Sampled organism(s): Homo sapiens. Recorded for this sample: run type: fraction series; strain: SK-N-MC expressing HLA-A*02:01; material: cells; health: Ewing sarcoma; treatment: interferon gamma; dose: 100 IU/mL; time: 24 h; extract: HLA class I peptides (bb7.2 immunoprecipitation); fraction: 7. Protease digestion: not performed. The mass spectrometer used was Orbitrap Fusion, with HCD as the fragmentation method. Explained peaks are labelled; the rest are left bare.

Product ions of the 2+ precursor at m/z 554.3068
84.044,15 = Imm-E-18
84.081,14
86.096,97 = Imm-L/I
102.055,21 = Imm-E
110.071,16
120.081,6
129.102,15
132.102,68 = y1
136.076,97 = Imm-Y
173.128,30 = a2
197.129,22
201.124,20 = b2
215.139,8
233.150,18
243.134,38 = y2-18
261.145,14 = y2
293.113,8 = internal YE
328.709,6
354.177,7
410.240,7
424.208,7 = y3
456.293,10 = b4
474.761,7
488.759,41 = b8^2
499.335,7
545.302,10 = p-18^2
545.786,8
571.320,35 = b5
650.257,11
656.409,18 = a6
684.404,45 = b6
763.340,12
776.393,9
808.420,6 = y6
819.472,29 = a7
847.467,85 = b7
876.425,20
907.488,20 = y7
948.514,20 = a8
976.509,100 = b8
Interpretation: SLVRDLYEI
Match probability: 99%
Formula: C50H82N12O16 | Explained intensity: 81% | Backbone bonds with an ion: 7 of 8 | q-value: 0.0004 | Order taken from the database: S1-L2